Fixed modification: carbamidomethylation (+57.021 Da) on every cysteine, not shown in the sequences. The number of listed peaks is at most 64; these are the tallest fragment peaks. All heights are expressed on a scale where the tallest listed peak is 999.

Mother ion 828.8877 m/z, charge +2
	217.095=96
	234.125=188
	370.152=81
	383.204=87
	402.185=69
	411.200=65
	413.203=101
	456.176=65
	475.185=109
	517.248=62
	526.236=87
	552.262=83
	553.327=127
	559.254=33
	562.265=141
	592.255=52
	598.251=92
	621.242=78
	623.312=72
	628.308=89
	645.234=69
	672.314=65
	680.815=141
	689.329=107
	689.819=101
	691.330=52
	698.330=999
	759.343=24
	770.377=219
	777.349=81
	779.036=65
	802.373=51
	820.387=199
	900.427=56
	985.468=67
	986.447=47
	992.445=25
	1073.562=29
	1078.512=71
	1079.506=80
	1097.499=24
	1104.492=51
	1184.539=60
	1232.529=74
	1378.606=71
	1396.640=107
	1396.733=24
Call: NFPNAQSQFAEEFK, probability 99%
Chemical formula: C75H105N19O24
Calculated mass: 1655.7580 Da
Error: +1.7 ppm
Share of listed intensity explained: 51%
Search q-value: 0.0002
Protein's organism: Brucella abortus
Measured neutral mass: 1655.761 Da
Order taken from the database: N1-F2, P3-N4, A5-Q6, E11-K14
Matched peaks: 234.125 [a2], 411.200 [int(PNAQ)], 526.236 [b5-H2O], 552.262 [y4], 623.312 [y5], 672.314 [b6], 689.329 [y12-H2O^2+], 689.819 [y12-NH3^2+], 698.330 [y12^2+], 759.343 [b7], 770.377 [y6], 820.387 [parent-NH3^2+], 985.468 [y8], 1184.539 [y10], 1378.606 [y12-NH3]

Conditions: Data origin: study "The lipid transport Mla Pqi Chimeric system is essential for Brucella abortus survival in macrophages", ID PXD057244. Derived from Brucella abortus. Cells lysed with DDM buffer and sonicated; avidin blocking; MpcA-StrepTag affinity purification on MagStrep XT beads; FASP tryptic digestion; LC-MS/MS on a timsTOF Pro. Conditions of this sample: material: cell lysate; extract: Strep-tag affinity pull-down of MpcA (MagStrep XT beads). enzyme=trypsin. Spectra were acquired on timsTOF Pro.